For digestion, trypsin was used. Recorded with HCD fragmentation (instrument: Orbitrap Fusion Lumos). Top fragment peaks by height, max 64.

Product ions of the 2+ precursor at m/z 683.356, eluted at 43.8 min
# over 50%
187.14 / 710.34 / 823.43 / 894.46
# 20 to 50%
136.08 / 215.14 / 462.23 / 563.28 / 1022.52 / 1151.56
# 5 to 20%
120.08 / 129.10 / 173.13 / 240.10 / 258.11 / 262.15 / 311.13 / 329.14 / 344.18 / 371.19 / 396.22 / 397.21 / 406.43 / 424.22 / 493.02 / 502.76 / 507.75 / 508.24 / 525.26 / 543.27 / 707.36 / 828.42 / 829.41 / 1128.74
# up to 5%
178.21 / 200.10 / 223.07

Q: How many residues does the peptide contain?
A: Residue count: 12.

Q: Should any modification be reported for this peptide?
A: Nope.

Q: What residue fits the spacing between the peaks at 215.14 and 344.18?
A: Gap of 129.04 observed, consistent with residue mass 129.04 for glutamate (E).

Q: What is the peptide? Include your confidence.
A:
#1 TLEQAIFTAESR (prob. 99%)

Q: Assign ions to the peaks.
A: 120.08 -> F immonium; 187.14 -> a2; 200.10 -> int. QA; 215.14 -> b2; 240.10 -> int. EQ-H2O; 258.11 -> int. EQ; 262.15 -> y2; 311.13 -> int. EQA-H2O; 329.14 -> int. EQA; 344.18 -> b3; 371.19 -> int. LEQ; 462.23 -> y4; 502.76 -> y9-H2O²⁺; 525.26 -> b5-H2O; 543.27 -> b5; 563.28 -> y5; 710.34 -> y6; 823.43 -> y7; 894.46 -> y8; 1022.52 -> y9; 1151.56 -> y10

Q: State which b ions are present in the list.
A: b2, b3 and b5.

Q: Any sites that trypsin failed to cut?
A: None were missed.